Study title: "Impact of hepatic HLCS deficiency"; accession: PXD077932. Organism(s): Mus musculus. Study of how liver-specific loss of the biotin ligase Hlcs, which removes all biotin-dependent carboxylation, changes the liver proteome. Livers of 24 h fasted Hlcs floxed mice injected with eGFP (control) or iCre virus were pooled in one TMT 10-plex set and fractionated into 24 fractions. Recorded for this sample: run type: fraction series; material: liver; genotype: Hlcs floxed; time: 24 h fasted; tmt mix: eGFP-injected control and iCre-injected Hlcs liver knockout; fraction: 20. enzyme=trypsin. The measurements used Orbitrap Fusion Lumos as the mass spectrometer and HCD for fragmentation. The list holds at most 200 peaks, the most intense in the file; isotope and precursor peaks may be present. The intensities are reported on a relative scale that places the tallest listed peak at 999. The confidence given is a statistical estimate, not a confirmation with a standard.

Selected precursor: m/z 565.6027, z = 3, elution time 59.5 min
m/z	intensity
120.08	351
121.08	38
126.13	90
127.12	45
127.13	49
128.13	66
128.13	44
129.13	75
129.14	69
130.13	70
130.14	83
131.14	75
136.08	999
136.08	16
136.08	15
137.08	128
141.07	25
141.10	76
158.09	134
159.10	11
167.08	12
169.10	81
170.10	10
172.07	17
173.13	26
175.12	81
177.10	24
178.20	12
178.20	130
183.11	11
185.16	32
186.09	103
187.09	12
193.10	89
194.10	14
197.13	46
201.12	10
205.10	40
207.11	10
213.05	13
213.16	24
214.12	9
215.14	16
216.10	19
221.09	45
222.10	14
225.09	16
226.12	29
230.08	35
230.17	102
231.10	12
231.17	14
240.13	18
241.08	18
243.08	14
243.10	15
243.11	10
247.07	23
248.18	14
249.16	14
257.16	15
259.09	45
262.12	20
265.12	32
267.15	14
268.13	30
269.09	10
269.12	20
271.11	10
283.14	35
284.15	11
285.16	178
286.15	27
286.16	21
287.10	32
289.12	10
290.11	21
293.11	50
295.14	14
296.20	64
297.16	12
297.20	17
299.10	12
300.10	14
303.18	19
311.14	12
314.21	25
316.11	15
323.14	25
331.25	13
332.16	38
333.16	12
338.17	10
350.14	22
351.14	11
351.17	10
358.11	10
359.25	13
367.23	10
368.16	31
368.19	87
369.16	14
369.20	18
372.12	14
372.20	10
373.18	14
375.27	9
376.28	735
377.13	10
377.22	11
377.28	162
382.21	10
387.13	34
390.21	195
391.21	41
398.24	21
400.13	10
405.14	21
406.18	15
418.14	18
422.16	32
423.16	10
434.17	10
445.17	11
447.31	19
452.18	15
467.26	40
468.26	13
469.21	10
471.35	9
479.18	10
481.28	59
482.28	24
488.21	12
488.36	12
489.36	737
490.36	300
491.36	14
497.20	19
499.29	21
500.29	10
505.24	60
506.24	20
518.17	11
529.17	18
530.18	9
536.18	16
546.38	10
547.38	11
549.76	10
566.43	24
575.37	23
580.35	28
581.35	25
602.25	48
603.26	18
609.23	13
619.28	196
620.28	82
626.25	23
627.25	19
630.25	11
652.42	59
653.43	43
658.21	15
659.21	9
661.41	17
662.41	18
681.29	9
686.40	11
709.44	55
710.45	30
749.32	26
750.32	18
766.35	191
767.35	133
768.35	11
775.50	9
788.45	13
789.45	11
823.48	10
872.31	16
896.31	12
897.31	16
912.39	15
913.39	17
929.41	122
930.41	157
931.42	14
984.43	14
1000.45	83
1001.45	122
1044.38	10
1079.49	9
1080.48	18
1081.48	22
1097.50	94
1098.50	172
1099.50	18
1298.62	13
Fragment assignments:
376.28 → y1 +K(tmt)
489.36 → y2 +L
652.42 → y3 +Y
709.44 → y4 +G
823.48 → y5 +N
205.10 → b2 +FG
368.16 → b3 +Y
497.20 → b4 +E
626.25 → b5 +E
872.31 → b7 +MD
359.25 → y1-NH3
471.35 → y2-H2O
177.10 → a2
469.21 → a4
172.07 → int(NG)
193.10 → int(GY-CO)
221.09 → int(GY)
230.08 → int(DN)
231.10 → int(EE-CO)
241.08 → int(EE-H2O)
247.07 → int(MD)
259.09 → int(EE)
265.12 → int(YE-CO)
287.10 → int(DNG)
293.11 → int(YE)
350.14 → int(GYE)
418.14 → int(MDNG)
422.16 → int(YEE)
479.18 → int(GYEE)
120.08 → imm(F)
136.08 → imm(Y)
230.17 → intact tag
126.13 → reporter ion
127.12 → reporter ion
127.13 → reporter ion
128.13 → reporter ion
128.13 → reporter ion
129.13 → reporter ion
129.14 → reporter ion
130.13 → reporter ion
130.14 → reporter ion
131.14 → reporter ion
121.08 → imm(F)+i
137.08 → imm(Y)+i
194.10 → int(GY-CO)+i
222.10 → int(GY)+i
231.17 → intact tag+i
351.14 → int(GYE)+i
369.16 → b3+i
377.28 → y1+i
423.16 → int(YEE)+i
490.36 → y2+i
491.36 → y2+2i
627.25 → b5+i
653.43 → y3+i
710.45 → y4+i
Hits:
#1 FGYEEMDNGYLK(tmt) - confident, 99%
Modifications: a TMT 6/10/11-plex tag on K12
Intensity explained: 53%
Bonds covered: 9 of 11